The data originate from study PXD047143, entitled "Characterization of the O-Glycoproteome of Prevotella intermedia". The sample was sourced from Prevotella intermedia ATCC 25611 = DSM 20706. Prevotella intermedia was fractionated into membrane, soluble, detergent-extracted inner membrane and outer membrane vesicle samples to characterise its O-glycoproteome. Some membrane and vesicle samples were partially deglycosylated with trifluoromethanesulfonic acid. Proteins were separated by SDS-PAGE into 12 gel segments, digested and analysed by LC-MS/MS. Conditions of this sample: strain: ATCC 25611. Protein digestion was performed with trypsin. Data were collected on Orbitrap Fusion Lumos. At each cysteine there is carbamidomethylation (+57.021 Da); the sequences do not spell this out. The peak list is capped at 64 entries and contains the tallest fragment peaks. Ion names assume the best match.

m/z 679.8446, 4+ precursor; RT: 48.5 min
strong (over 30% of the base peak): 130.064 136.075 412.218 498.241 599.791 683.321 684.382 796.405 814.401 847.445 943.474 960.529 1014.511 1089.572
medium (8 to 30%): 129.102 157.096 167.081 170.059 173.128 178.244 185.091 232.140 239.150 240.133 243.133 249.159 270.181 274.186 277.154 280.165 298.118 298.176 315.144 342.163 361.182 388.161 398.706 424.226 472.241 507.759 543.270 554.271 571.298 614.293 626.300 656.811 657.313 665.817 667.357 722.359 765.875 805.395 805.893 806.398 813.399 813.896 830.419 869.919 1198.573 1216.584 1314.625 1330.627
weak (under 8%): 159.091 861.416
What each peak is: Y immonium 136.08, internal PS-CO 157.10, W immonium 159.09, internal PS-H2O 167.08, internal PS 185.09, y2 232.14, b2-H2O 239.15, b2-NH3 240.13, internal IE 243.13, internal IY-CO 249.16, internal IY 277.15, internal PSI-H2O 280.17, internal PSI 298.18, internal QW 315.14, y6 2+ 342.16, y3 361.18, internal NW[Oxidation]A 388.16, y7 2+ 398.71, internal PSIN 412.22, b6 2+ 424.23, y8 2+ 472.24, y4 498.24, y9 2+ 507.76, y14 3+ 543.27, b4-NH3 554.27, b4 571.30, y10-H2O 2+ 599.79, internal PSINW[Oxidation] 614.29, y5 626.30, y11-H2O 2+ 656.81, y11-H2O 2+ M+1 657.31, y11 2+ 665.82, b5-NH3 667.36, y6 683.32, b5 684.38, y12 2+ 722.36, y13 2+ 765.88, y7 796.41, y14-H2O 2+ 805.40, y14-NH3 2+ 805.89, y14-NH3 2+ M+1 806.40, y14 2+ 814.40, b6-NH3 830.42, b6 847.45, y15-H2O 2+ 869.92, y8 943.47, b7 960.53, y9 1014.51, b8 1089.57, y10-H2O 1198.57, y10 1216.58, y11 1330.63
Top candidate: KQWQIYIEPSINW[Oxidation]AFLGQHEGR
Probability: 90%
Precursor mass error: -2.4 ppm | Explained intensity: 88% | Order not shown by the fragments: K1-Q4, G21-R22